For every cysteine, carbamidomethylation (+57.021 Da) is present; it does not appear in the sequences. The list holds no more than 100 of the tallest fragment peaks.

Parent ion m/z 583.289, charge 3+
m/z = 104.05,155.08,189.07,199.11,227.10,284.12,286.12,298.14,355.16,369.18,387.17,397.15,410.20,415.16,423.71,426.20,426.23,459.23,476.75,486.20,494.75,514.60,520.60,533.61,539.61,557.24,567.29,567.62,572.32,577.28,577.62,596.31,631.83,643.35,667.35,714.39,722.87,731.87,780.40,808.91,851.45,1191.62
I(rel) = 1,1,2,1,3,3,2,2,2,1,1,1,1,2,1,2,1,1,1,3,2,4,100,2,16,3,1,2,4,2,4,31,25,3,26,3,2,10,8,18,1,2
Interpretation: MGPEAAPAATHAAPQATR [firm]
Chemical formula: C73H118N24O24S
Monoisotopic mass: 1746.8472 Da
Share of listed intensity explained: 94%
Bond coverage: 11 of 17
Measured neutral mass: 1746.845 Da
Assignments:
y16(3+): 520.60
y12(2+): 596.31
y14(2+): 667.35
y13(2+): 631.83
y17(2+): 808.91
y17(3+): 539.61
y15(2+): 731.87
y16(2+): 780.40
y5: 572.32
prec-17(3+): 577.62
int PE: 227.10
y7: 714.39
b5: 486.20
b6: 557.24
y6: 643.35
int GPE: 284.12
b2: 189.07
b4: 415.16
y15-18(2+): 722.87
int GPEA: 355.16
b3: 286.12
prec-18(3+): 577.28
int PEA: 298.14
y12: 1191.62
y8(2+): 426.23
y8: 851.45
y9(2+): 476.75
int GP: 155.08
int PE-28: 199.11
a4: 387.17
b4-18: 397.15
Imm-M: 104.05

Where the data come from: Conditions of this sample: run type: standard. Precursor fragmentation: HCD. Sample: chemically synthesised peptides.